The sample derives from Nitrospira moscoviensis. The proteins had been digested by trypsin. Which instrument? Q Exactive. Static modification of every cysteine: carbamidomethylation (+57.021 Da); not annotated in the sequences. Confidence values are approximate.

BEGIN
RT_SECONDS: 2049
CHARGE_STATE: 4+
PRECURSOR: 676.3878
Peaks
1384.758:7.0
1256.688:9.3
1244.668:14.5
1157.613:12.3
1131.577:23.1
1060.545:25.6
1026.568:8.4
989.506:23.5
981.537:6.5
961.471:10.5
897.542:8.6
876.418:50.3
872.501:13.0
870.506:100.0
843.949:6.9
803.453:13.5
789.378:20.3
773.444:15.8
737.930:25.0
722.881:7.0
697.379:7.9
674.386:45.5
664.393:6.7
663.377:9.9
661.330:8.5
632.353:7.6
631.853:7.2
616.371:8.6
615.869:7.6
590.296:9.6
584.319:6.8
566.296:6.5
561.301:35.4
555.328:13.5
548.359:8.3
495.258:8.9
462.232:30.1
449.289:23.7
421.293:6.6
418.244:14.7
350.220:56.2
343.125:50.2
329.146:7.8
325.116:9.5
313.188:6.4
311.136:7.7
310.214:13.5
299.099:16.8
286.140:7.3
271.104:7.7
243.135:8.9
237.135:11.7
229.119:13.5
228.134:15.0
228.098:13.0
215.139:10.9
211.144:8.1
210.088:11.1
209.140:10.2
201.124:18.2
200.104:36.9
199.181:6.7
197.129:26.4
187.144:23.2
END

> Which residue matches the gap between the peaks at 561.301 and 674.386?
The gap comes to 113.085. The residue that fits is leucine or isoleucine (L/I), residue mass 113.084.

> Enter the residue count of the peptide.
Number of residues: 25.

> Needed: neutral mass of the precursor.
It is 2701.522 Da, since (m/z − 1.00728) × 4 gives that value.

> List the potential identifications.
VLHVVDVAGLRAPFMVQPVIVGTER, 99%

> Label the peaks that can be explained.
228.134 [internal-VAG], 286.140 [internal-DVA], 310.214 [internal-PVI], 350.220 [b3], 421.293 [a4], 449.289 [b4], 462.232 [y4], 548.359 [b5], 561.301 [y5], 615.869 [b12^2], 616.371 [b12^2 13C], 663.377 [b6], 664.393 [b13^2], 674.386 [y6], 737.930 [b14^2], 773.444 [y7], 803.453 [b15^2], 870.506 [y8], 872.501 [b9-18], 981.537 [y9-17]

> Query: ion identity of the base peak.
The peak at m/z 870.506 is y8: the last 8 residues (PVIVGTER), charge 1+.